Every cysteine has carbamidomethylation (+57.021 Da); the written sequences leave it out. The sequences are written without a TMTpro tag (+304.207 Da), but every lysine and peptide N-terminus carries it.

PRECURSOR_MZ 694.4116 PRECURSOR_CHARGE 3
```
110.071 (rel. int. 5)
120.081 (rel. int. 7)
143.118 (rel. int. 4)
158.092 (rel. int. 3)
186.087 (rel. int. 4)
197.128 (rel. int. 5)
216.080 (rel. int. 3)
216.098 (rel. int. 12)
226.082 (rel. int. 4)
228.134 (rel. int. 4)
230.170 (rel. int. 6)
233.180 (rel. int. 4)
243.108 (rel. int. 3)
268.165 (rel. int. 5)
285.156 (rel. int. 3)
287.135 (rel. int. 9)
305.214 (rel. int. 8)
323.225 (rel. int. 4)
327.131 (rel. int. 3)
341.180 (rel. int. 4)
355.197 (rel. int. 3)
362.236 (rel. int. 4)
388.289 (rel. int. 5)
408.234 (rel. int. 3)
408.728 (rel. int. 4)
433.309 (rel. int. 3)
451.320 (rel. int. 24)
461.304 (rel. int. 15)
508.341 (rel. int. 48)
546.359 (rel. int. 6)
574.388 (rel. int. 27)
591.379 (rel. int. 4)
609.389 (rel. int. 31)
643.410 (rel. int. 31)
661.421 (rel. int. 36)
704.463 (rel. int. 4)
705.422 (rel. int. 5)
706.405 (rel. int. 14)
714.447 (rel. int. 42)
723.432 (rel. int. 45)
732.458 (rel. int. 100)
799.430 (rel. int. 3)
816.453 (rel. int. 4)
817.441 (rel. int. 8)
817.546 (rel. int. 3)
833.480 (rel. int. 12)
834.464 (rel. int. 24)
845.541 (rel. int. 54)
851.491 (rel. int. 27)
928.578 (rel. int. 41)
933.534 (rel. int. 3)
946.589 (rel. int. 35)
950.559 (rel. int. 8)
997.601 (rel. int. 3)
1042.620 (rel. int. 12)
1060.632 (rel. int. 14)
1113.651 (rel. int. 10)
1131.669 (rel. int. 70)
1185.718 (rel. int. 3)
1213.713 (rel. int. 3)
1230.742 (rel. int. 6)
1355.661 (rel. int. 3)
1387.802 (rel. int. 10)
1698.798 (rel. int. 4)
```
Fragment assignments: 158.092 is int. NA-CO, 186.087 is int. NA, 216.098 is int. TN, 228.134 is int. VQ, 243.108 is int. QN, 285.156 is int. NAV, 287.135 is int. TNA, 305.214 is intact tag, 362.236 is b1, 433.309 is a2, 451.320 is y1, 461.304 is b2, 508.341 is y2, 574.388 is b3, 591.379 is y3-H2O, 609.389 is y3, 643.410 is b4-H2O, 661.421 is b4, 704.463 is a5, 705.422 is y4-H2O, 706.405 is y4-NH3, 714.447 is b5-H2O, 723.432 is y4, 732.458 is b5, 817.546 is a6, 833.480 is y5-H2O, 834.464 is y5-NH3, 845.541 is b6, 851.491 is y5, 928.578 is b7-H2O, 933.534 is y6-NH3, 946.589 is b7, 950.559 is y6, 1042.620 is b8-H2O, 1060.632 is b8, 1113.651 is b9-H2O, 1131.669 is b9, 1213.713 is b10-NH3, 1230.742 is b10
Interpretation: GVLSALTNAVQNTGK
Conf.: very strong
Modifications: only the fixed ones
Formula: C78[13C]14H159N21[15N]4O28
Calculated monoisotopic mass: 2080.2137 Da
Precursor error: -0.4 ppm
Explained intensity: 88%
Cleavages seen: 14 of 14
Observed mass: 2080.213 Da

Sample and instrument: Organism of origin: Rattus norvegicus. Recorded for this sample: material: hippocampus; time: aged (70 weeks old at start); tmt mix: ethanol gavage and water gavage rats; fraction: 24. Proteins were proteolysed with trypsin. Analysis was carried out on Q Exactive HF.